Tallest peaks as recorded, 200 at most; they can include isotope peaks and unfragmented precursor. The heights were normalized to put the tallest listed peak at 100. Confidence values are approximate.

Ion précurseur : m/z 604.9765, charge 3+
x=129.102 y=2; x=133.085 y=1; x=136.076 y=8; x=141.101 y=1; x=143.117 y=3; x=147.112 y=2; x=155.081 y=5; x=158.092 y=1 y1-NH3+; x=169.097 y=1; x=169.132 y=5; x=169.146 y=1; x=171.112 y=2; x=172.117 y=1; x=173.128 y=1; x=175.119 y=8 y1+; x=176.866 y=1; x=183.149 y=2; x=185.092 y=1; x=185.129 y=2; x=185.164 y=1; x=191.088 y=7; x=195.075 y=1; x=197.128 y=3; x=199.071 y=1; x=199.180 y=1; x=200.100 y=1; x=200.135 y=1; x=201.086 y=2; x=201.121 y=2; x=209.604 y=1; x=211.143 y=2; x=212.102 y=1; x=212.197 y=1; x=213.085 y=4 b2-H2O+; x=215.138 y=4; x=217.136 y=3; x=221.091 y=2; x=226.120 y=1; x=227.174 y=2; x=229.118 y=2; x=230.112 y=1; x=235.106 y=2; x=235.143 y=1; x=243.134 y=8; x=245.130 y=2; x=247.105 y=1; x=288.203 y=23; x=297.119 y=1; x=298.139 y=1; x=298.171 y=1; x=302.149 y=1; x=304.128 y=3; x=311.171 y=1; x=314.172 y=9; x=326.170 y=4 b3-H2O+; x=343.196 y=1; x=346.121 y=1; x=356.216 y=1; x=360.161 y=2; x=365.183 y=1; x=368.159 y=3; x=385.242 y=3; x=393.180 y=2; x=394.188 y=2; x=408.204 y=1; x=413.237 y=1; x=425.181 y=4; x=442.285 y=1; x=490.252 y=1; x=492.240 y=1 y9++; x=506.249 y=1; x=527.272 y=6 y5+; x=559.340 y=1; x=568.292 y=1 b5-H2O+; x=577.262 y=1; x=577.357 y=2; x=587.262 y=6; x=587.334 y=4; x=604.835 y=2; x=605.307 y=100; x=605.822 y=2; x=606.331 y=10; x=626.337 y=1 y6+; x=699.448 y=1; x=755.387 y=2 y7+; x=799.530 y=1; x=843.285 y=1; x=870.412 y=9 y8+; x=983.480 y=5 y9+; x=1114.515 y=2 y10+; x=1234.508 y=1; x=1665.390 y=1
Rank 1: ETLLELMIDEVSGAHR
Est. probability: 90%
Could also be: none
Calculated monoisotopic mass: 1811.9087 Da; Mass error: -0.6 ppm; Bond coverage: 7 of 15; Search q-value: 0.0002; Protein match: Tetracycline repressor protein class E (tetR9, A0ABY3ZB87); Taxon: Streptomyces rimosus; Order taken from the database: E1-L6, S12-H15

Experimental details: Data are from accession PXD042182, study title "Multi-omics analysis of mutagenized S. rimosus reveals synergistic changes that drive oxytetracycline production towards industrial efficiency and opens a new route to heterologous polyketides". Derived from Streptomyces rimosus subsp. rimosus. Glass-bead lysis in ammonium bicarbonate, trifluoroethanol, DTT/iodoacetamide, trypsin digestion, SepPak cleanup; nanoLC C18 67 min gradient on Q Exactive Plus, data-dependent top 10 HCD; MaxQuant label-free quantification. Conditions of this sample: material: cells. The digestion used trypsin. Note that fragments of known charge are reported as if singly charged.